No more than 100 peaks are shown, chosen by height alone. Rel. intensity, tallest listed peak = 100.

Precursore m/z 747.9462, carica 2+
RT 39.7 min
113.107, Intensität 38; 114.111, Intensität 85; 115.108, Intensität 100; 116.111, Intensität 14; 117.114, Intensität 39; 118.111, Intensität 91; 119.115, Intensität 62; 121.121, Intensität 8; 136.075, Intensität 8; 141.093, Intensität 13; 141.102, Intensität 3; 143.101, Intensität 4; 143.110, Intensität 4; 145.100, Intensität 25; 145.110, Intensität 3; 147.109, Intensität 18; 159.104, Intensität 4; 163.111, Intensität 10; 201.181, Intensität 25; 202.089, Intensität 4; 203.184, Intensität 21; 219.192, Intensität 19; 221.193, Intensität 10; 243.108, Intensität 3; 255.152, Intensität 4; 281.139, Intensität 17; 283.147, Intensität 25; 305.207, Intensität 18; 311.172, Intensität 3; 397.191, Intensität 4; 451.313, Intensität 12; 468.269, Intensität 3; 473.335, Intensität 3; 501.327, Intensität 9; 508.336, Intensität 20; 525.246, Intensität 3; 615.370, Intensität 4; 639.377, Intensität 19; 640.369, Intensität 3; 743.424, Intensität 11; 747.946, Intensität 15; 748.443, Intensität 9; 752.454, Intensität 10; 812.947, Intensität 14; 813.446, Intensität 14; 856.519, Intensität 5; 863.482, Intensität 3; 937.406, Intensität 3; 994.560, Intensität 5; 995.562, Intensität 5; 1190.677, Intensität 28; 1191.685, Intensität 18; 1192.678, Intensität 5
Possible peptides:
1. [iTRAQ8plex]-PVNQLMGK[iTRAQ8plex] | near certain
Modifications: an iTRAQ 8-plex tag on the N-terminus and an iTRAQ 8-plex tag on K8
Monoisotopic mass: 1493.8849 Da
Bonds covered: 6 of 7
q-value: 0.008
Observed mass: 1493.878 Da
Stretches of unproven order: P1-V2
Peak annotations: 451.313 [y1+]; 508.336 [y2+]; 639.377 [y3+]; 752.454 [y4+]; 994.560 [y6+]; 501.327 [b2+]; 615.370 [b3+]; 743.424 [b4+]; 856.519 [b5+]; 863.482 [y5-NH3+]; 473.335 [a2+]; 747.946 [p++]; 305.207 [cleaved tag]; 113.107 [reporter ion]; 114.111 [reporter ion]; 115.108 [reporter ion]; 116.111 [reporter ion]; 117.114 [reporter ion]; 118.111 [reporter ion]; 119.115 [reporter ion]; 121.121 [reporter ion]; 748.443 [p++ 13C]; 995.562 [y6+ 13C]

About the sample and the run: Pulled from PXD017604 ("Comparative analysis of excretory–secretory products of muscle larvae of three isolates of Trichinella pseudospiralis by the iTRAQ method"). The sample under study is from Trichinella pseudospiralis. ES proteins digested enzymatically, labelled with iTRAQ (113/117 USA, 114/118 AUS, 115/119 RUS), pooled and fractionated; LC-MS/MS on Q Exactive. Experimental condition: material: excretory-secretory products of muscle larvae; time: muscle larva stage; isolates mixed: USA, Australia, Russia (2 channels each). Digestion enzyme: trypsin. Instrument: Q Exactive.